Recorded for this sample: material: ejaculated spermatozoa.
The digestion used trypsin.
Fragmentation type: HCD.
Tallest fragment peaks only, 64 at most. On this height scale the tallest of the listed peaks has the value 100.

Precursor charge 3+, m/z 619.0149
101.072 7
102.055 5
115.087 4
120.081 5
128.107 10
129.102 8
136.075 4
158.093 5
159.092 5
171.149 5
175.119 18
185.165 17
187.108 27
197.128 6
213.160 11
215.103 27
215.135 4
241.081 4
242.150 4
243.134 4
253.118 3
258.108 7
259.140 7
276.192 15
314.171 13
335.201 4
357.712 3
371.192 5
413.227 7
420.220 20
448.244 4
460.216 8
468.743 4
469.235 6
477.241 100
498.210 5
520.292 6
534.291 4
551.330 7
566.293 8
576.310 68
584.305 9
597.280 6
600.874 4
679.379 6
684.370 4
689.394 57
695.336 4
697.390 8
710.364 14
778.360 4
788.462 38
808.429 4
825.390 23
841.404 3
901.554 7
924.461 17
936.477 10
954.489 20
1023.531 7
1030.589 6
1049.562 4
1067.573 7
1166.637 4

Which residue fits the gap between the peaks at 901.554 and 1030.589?
A difference of 129.035 is observed; it matches glutamate (E), residue mass 129.043.

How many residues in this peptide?
Residue count: 17.

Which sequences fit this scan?
[Acetyl]-LDKGQIQEIVLVGGSTR
Conf.: very strong, 99%

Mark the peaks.
immonium Q at 101.072, immonium E at 102.055, a1 at 128.107, y1-NH3 at 158.093, y1 at 175.119, int IV-CO at 185.165, int IV at 213.160, int QI at 242.150, a2 at 243.134, b2-H2O at 253.118, int QE at 258.108, y2-NH3 at 259.140, int IQE at 371.192, b7++ at 413.227, y4 at 420.220, y5-NH3 at 460.216, b8-H2O++ at 468.743, b8-NH3++ at 469.235, y5 at 477.241, b9++ at 534.291, b5-H2O at 566.293, y6 at 576.310, b5 at 584.305, b6-H2O at 679.379, y7 at 689.394, b6 at 697.390, y8 at 788.462, y9 at 901.554, b8-H2O at 936.477, b8 at 954.489, y10 at 1030.589, b9-H2O at 1049.562, b9 at 1067.573, b10 at 1166.637

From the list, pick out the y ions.
y1, y4, y5, y6, y7, y8, y9 and y10.